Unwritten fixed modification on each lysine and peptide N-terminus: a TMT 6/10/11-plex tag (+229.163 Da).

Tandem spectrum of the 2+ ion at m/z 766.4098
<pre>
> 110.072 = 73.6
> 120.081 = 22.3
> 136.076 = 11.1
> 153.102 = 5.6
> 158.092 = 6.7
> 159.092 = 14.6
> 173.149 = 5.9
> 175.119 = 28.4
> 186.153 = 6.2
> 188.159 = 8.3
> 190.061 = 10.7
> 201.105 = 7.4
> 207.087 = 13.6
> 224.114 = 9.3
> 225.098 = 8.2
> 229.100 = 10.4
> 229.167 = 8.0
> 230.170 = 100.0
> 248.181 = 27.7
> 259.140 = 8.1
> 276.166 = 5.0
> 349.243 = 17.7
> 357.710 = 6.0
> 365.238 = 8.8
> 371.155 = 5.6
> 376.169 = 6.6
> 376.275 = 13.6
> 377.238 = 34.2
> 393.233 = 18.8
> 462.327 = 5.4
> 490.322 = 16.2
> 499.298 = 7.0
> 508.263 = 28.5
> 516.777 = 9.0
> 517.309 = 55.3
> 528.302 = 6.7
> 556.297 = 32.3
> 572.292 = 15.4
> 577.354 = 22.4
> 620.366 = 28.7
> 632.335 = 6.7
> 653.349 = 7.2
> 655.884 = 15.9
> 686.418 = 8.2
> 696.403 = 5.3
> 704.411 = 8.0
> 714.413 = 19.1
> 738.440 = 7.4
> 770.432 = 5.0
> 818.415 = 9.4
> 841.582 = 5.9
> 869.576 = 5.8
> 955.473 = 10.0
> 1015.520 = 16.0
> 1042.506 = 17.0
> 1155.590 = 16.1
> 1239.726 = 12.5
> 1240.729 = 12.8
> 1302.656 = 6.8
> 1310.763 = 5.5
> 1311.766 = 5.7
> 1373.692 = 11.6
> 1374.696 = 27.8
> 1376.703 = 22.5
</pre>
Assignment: FLSHWDQLTR
Confidence: almost certain
Error: -6.2 ppm
Intensity explained: 59%
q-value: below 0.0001
Residues the ladder does not order: none
Matched peaks: 175.119 is y1 +R | 276.166 is y2 +T | 517.309 is y4 +QL | 632.335 is y5 +D | 818.415 is y6 +W | 955.473 is y7 +H | 1042.506 is y8 +S | 1155.590 is y9 +L | 377.238 is b1 +F | 490.322 is b2 +L | 577.354 is b3 +S | 714.413 is b4 +H | 1015.520 is b6 +WD | 508.263 is b6^2+ | 572.292 is b7^2+ +Q | 158.092 is y1-NH3 | 259.140 is y2-NH3 | 499.298 is y4-H2O | 696.403 is b4-H2O | 349.243 is a1 | 462.327 is a2 | 686.418 is a4 | 207.087 is int. SH-H2O | 225.098 is int. SH | 110.072 is imm H | 120.081 is imm F | 159.092 is imm W | 230.170 is intact tag

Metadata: Sample from Equus caballus. Sample conditions: strain: Warmblood; material: gluteus medius muscle; mixed groups: myofibrillar myopathy and control horses in one TMT10 set; extract: RIPA buffer protein extract, tryptic peptides. Proteins were proteolysed with trypsin. Recorded on Q Exactive HF.